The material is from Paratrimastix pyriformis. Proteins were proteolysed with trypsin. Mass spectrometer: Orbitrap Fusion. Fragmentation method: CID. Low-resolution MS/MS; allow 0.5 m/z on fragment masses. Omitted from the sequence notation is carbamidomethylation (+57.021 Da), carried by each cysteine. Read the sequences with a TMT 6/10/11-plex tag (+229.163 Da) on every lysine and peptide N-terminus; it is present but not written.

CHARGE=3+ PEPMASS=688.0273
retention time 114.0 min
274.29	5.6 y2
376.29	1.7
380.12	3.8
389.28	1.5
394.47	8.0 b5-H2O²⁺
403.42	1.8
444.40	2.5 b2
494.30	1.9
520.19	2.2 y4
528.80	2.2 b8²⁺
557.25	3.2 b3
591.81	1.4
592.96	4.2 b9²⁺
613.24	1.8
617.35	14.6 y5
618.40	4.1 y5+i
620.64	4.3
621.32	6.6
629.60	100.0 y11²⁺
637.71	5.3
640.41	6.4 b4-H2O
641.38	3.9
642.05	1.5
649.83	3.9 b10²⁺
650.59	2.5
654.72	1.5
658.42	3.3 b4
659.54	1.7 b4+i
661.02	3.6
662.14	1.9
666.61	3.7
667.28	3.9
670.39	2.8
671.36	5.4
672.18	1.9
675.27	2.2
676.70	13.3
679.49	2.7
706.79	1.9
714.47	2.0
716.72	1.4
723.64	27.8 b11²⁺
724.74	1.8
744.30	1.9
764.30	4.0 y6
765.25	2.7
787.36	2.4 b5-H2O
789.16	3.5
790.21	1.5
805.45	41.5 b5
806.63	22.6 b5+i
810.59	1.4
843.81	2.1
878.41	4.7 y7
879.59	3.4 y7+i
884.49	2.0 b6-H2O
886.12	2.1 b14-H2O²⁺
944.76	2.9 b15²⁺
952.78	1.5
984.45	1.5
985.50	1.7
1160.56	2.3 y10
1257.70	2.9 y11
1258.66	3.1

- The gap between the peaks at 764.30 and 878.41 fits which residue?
  The step is 114.11; asparagine (N) has residue mass 114.04 and matches it.

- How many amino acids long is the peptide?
  16 amino acid residues.

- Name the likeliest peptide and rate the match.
  TIITM(ox)PPGQNFPMDVR (0.99)

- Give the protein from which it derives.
  Translocon-associated protein subunit beta (PAPYR_460, A0ABQ8UXJ0), residues 40 to 55.

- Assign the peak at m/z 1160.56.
  It is y10 at m/z 1160.56: the last 10 residues (PGQNFPMDVR), charge 1+.